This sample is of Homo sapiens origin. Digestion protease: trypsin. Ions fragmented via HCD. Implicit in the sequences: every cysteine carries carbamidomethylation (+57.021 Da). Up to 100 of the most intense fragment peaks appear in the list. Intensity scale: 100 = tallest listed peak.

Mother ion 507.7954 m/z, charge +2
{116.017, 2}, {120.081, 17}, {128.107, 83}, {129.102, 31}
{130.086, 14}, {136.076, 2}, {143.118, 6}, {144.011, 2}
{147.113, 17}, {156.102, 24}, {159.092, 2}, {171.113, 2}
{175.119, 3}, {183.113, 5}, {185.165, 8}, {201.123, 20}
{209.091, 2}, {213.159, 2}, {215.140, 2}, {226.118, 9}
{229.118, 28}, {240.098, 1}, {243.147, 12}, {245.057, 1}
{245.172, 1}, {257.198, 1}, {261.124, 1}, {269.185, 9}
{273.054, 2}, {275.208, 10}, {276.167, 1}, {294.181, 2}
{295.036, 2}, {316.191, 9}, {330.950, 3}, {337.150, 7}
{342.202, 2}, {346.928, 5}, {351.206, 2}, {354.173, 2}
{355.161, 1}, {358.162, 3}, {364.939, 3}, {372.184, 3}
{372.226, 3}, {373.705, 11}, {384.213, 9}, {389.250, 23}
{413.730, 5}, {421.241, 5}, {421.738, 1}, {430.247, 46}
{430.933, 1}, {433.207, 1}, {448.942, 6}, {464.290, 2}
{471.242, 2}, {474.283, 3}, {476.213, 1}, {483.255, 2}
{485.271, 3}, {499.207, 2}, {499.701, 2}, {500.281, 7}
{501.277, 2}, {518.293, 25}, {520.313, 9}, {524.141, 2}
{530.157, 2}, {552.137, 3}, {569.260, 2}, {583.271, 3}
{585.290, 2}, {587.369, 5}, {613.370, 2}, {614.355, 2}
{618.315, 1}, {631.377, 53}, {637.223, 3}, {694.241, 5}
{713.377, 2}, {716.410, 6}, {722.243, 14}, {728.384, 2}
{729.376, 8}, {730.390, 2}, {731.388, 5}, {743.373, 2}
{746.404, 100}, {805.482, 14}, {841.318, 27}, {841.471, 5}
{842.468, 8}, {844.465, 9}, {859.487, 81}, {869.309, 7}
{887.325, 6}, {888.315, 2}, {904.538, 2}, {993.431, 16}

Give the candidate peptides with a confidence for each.
[Acetyl]-ILDLENKK
Assignment confidence: 99%

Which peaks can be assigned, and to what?
147.11 → y1
275.21 → y2
389.25 → y3
518.29 → y4
631.38 → y5
316.19 → y5^2+
746.40 → y6
373.71 → y6^2+
859.49 → y7
430.25 → y7^2+
156.10 → b1
269.19 → b2
384.21 → b3
129.10 → y1-H2O
130.09 → y1-NH3
257.20 → y2-H2O
372.23 → y3-NH3
500.28 → y4-H2O
613.37 → y5-H2O
614.36 → y5-NH3
729.38 → y6-NH3
841.47 → y7-H2O
842.47 → y7-NH3
421.24 → y7-H2O^2+
421.74 → y7-NH3^2+
128.11 → a1
201.12 → LD-CO internal
229.12 → LD internal
243.15 → NK internal
342.20 → LDL internal
358.16 → DLE internal
471.24 → LDLE internal
485.27 → LENK internal

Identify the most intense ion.
At m/z 746.404: y6, corresponding to the last 6 residues (DLENKK), charge 1+.